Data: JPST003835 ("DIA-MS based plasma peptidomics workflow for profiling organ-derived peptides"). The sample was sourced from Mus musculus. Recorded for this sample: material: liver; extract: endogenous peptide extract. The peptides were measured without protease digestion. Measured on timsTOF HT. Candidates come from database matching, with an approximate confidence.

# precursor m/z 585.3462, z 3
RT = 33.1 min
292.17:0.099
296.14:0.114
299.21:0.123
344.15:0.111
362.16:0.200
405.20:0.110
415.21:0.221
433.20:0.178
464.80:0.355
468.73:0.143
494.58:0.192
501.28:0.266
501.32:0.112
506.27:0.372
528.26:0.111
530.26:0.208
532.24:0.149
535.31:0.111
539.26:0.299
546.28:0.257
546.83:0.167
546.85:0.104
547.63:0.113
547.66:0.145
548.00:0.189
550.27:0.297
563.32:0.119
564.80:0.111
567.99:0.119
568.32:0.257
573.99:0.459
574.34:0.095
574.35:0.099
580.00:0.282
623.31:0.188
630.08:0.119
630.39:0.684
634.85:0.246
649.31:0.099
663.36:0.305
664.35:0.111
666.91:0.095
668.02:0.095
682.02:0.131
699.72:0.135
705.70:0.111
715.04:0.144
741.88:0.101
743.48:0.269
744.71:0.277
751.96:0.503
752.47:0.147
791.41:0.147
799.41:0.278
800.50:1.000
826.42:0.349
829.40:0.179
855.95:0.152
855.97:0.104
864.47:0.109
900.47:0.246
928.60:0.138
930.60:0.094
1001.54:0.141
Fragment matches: y6 (630.39); y7 (743.48); y8 (800.50); y9 (928.60); y9++ (464.80); y15++ (751.96); b6 (550.27); b7 (663.36); b8 (826.42); b10++ (506.27); b8-NH3++ (405.20); internal KGL (299.21)
Candidates, best first: {"NHGIAGLYKGLGATLLR": "99%"}
Mods: none; Formula: C79H132N24O21; Theoretical neutral mass: 1752.9999 Da; Backbone bonds with an ion: 7 of 16; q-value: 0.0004; Species: Mus musculus; Observed mass: 1753.017 Da